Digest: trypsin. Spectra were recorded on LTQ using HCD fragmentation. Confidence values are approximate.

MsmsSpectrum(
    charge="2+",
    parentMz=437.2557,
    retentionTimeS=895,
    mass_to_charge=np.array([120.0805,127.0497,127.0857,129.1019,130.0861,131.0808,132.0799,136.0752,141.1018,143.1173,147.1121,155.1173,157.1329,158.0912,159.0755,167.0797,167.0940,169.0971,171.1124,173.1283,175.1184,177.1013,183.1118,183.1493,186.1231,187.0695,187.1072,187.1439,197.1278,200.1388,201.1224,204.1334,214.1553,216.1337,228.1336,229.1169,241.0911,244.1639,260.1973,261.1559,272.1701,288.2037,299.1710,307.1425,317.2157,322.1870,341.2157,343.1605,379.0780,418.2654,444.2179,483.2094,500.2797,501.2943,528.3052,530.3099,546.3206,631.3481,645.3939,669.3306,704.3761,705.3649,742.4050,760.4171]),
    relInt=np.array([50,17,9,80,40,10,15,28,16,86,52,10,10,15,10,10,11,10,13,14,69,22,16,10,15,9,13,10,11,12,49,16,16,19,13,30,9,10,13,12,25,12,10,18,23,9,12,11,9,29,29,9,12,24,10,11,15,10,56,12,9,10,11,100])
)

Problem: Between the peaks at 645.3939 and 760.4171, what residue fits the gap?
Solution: The gap amounts to 115.0232; the matching residue is aspartate (D) at residue mass 115.0269.

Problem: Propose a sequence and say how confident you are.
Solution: IDVQTGIK, confident

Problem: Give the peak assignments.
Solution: 760.4171 -> y(7), 129.1019 -> y(1)-H2O, 645.3939 -> y(6), 147.1121 -> y(1), 201.1224 -> a(2), 130.0861 -> y(1)-NH3, 229.1169 -> b(2), 418.2654 -> y(4), 317.2157 -> y(3), 546.3206 -> y(5), 260.1973 -> y(2), 343.1605 -> internal DVQ, 742.4050 -> y(7)-H2O, 528.3052 -> y(5)-H2O

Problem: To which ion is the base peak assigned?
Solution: That's y(7) at m/z 760.4171, in other words the last 7 residues (DVQTGIK), charge 1+.